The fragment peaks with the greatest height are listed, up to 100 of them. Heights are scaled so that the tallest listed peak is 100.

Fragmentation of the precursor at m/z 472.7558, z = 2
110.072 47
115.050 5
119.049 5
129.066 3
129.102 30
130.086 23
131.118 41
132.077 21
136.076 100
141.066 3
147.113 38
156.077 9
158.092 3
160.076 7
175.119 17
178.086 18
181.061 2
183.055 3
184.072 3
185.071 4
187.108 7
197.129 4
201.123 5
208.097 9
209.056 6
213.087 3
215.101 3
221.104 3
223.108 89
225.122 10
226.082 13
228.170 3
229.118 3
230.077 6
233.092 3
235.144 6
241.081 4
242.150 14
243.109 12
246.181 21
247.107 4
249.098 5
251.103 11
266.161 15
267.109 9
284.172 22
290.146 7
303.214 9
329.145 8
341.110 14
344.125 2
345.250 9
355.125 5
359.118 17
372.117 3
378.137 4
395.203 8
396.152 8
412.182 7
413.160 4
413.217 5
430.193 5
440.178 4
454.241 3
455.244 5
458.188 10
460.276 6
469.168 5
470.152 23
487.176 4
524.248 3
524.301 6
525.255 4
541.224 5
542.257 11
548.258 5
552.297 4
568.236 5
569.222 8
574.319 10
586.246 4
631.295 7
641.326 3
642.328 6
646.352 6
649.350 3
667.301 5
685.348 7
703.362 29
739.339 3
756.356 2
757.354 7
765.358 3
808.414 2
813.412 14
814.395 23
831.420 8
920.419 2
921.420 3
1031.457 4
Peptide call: LQENDVVK (99%)
Calculated monoisotopic mass: 943.4975 Da
Precursor error: -0.4 ppm
Share of listed intensity explained: 28%
Precursor neutral mass: 943.497 Da
Fragment assignments: 147.113 = y1, 246.181 = y2, 345.250 = y3, 460.276 = y4, 574.319 = y5, 703.362 = y6, 831.420 = y7, 242.150 = b2, 129.102 = y1-H2O, 130.086 = y1-NH3, 228.170 = y2-H2O, 685.348 = y6-H2O, 813.412 = y7-H2O, 814.395 = y7-NH3, 225.122 = b2-NH3, 329.145 = int NDV, 341.110 = int END-H2O, 359.118 = int END, 458.188 = int ENDV, 487.176 = int QEND

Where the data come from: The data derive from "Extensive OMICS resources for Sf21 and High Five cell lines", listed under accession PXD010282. Species listed for the study: Spodoptera frugiperda and Trichoplusia ni. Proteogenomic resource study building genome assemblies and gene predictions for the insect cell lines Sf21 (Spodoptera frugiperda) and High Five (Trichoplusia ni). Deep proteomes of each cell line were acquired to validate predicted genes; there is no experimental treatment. Sample conditions: strain: Sf21; material: cells; extract: tryptic peptides, high pH reversed-phase prefractionated; method: MaxQuant Andromeda peak list, HCD FTMS. The sample was digested using trypsin. Note that fragments of known charge are reported as if singly charged.